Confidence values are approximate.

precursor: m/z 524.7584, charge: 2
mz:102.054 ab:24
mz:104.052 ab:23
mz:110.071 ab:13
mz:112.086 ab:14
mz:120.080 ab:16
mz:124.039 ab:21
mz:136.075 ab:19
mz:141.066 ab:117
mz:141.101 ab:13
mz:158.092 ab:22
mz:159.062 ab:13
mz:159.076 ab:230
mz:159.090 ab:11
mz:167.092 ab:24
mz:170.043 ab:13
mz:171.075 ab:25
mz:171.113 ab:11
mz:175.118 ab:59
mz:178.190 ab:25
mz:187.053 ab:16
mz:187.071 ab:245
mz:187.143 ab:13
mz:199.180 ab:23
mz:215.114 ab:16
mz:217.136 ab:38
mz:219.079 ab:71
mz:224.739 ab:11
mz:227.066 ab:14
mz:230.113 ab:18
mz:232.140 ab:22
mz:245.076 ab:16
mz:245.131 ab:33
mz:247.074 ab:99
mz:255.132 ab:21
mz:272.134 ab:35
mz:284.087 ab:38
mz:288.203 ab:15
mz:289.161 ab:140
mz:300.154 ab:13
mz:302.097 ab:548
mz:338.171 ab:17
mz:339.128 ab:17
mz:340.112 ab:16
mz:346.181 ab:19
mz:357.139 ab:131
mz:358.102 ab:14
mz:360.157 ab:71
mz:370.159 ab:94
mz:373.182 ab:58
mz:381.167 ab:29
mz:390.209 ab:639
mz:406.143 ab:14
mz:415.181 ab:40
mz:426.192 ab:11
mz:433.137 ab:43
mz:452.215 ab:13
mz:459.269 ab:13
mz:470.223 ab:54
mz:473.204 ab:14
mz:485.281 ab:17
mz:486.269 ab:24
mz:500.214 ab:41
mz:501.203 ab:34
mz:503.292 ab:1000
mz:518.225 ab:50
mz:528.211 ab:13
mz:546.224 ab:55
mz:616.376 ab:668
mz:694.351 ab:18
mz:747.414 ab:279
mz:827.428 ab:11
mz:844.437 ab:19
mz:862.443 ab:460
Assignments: 102.054 = imm E, 104.052 = imm M, 112.086 = imm R-17, 158.092 = y1-17, 159.076 = a2, 175.118 = y1, 187.071 = b2, 215.114 = y2-17, 217.136 = int ML-28, 219.079 = int DM-28, 227.066 = int ED-18, 232.140 = y2, 245.076 = int ED, 245.131 = int ML, 247.074 = int DM, 272.134 = y3-17, 284.087 = b3-18, 289.161 = y3, 302.097 = b3, 360.157 = int DML, 373.182 = y4-17, 390.209 = y4, 433.137 = b4, 485.281 = y5-18, 486.269 = y5-17, 503.292 = y5, 518.225 = a5, 528.211 = b5-18, 546.224 = b5, 616.376 = y6, 747.414 = y7, 844.437 = y8-18, 862.443 = y8
Potential peptides:
  GEDMLITGGR: firm
PTMs: none
Formula: C42H73N13O16S
Monoisotopic mass: 1047.5019 Da
Precursor error: +0.3 ppm
Backbone bonds with an ion: 8 of 9
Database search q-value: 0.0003
Neutral mass: 1047.502 Da

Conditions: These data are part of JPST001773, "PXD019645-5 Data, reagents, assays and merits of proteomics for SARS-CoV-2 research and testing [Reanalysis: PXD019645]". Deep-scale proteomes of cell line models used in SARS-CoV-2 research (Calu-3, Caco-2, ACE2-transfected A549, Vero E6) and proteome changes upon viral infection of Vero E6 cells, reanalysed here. The enzyme used for digestion was trypsin. The instrument was Orbitrap Fusion Lumos.